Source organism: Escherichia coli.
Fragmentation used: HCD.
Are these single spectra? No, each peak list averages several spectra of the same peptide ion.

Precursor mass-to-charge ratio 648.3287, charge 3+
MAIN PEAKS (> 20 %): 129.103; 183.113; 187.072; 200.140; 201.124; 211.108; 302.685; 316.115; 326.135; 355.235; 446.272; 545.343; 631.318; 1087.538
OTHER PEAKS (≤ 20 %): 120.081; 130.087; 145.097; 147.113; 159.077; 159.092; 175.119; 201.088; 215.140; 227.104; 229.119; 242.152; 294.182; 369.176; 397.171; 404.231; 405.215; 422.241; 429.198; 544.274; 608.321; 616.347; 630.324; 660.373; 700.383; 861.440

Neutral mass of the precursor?
By the relation M = (m/z − 1.00728) × 3, M is 1941.964 Da.

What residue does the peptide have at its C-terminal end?
Residue: arginine (R).

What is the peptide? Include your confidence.
EVDAELAKPENSDVTIGR
Certainty: 0.99

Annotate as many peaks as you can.
internal DA-CO	159.077
y1	175.119
internal DA	187.072
internal AK	200.140
internal AE	201.088
a2	201.124
b2-H2O	211.108
internal TI	215.140
internal PE	227.104
b2	229.119
internal DAE	316.115
b3-H2O	326.135
b4-H2O	397.171
internal DAEL	429.198
y4	446.272
y10++	544.274
y5	545.343
y11++	608.321
y6	660.373
y13++	700.383
y8	861.440
y10	1087.538

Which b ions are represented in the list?
b2.

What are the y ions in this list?
y1, y4, y5, y6, y8, y10, y11 and y13.

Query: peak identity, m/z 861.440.
Ion y8 is the peak at m/z 861.440: the last 8 residues (NSDVTIGR), charge 1+.